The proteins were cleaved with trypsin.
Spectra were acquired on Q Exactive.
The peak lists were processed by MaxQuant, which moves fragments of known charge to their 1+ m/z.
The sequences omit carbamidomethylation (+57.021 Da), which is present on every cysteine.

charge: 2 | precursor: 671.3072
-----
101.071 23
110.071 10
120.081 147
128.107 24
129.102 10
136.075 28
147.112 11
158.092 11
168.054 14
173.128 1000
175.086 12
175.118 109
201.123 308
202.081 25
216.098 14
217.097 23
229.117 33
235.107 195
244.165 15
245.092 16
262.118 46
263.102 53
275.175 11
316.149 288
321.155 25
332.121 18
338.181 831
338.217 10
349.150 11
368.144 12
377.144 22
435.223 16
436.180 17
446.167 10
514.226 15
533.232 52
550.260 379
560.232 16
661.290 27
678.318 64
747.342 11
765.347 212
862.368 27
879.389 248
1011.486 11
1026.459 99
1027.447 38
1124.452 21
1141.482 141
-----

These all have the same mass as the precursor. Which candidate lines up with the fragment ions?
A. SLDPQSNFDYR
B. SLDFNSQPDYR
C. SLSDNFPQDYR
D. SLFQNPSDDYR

B - SLDFNSQPDYR.

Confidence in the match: almost certain, 99%
Marked peaks: 101.071 immonium Q, 120.081 immonium F, 136.075 immonium Y, 158.092 y1-NH3, 173.128 a2, 175.118 y1, 201.123 b2, 202.081 int NS, 216.098 int SQ, 229.117 int LD, 235.107 int DF-CO, 262.118 int FN, 263.102 int DF, 316.149 b3, 321.155 y2-NH3, 338.181 y2, 349.150 int FNS, 377.144 int DFN, 436.180 y3-NH3, 533.232 y4-NH3, 550.260 y4, 560.232 b5-NH3, 661.290 y5-NH3, 678.318 y5, 747.342 y6-H2O, 765.347 y6, 862.368 y7-NH3, 879.389 y7, 1026.459 y8, 1124.452 y9-NH3, 1141.482 y9